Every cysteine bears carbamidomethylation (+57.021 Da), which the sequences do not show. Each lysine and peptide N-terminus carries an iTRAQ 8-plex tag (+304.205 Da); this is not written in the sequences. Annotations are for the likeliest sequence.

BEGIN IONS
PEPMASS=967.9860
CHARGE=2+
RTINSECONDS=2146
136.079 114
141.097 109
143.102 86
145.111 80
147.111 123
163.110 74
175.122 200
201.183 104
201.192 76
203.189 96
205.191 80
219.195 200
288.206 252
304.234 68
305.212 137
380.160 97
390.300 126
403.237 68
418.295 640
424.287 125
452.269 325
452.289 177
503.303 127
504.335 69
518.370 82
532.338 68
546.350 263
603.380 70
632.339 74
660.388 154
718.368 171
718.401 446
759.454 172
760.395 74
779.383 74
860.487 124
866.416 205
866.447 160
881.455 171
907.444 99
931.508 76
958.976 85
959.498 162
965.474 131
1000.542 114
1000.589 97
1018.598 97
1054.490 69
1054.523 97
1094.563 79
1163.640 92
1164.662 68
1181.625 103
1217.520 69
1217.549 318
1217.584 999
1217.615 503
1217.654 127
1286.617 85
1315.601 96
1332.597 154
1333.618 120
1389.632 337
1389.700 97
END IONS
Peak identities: 503.303 is y4+; 632.339 is y5+ +E; 760.395 is y6+ +Q; 907.444 is y7+ +F; 1054.523 is y8+ +F; 1217.584 is y9+ +Y; 1332.597 is y10+ +N(+0.98); 1389.632 is y11+ +G; 418.295 is b1+ +L; 546.350 is b2+ +Q; 603.380 is b3+ +G; 718.401 is b4+ +N(+0.98); 881.455 is b5+ +Y; 1315.601 is y10-NH3+; 1286.617 is b8-NH3+; 390.300 is a1+; 518.370 is a2+; 958.976 is parent-H2O++; 959.498 is parent-NH3++; 305.212 is whole tag
Top candidate: LQGN(+0.98)YFFQEQLSR (0.99)
PTMs: deamidation on N4 | Molecular formula: C81[13C]7H131N22[15N]O26 | Calculated monoisotopic mass: 1933.9841 Da | Backbone bonds with an ion: 9 of 12 | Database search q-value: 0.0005 | Taxon: Arachis hypogaea | Measured neutral mass: 1933.957 Da | Residues the ladder does not order: Q10-R13

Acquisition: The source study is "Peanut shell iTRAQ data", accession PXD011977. The sample comes from Arachis hypogaea. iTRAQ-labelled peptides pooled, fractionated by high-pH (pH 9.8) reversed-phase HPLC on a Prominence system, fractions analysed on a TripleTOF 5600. The sample: run type: fraction series; material: shell; extract: high-pH reversed-phase peptide fraction; itraq channels: mixed treatment conditions. The peptides come from proteins digested with trypsin. Data acquired on TripleTOF 5600.